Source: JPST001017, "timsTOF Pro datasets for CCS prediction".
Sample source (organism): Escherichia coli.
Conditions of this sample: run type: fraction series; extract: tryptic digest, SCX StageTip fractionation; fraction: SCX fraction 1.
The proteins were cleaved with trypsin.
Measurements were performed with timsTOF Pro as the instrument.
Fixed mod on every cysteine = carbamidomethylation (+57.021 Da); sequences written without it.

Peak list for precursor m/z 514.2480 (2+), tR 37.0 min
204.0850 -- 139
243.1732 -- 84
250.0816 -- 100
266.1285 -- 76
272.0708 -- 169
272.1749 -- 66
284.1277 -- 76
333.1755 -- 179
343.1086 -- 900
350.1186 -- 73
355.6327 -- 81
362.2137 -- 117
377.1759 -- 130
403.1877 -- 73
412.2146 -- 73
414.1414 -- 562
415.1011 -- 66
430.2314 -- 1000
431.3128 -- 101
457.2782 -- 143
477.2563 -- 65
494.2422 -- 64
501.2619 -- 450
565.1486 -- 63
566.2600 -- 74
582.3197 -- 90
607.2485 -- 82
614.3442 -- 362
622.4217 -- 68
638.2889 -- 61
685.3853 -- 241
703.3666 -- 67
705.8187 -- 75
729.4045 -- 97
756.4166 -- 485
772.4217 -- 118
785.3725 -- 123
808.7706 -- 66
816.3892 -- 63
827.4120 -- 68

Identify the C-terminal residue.
K = lysine.

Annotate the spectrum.
333.1755 y3 +ADK; 430.2314 y4 +P; 501.2619 y5 +A; 614.3442 y6 +L; 685.3853 y7 +A; 756.4166 y8 +A; 272.0708 b2 +(-17.03)-QC; 343.1086 b3 +A; 414.1414 b4 +A; 412.2146 y4-H2O

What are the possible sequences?
(-17.03)-QCAALAPADK
ID confidence: firm

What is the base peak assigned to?
m/z 430.2314 is y4: the last 4 residues (PADK), charge 1+.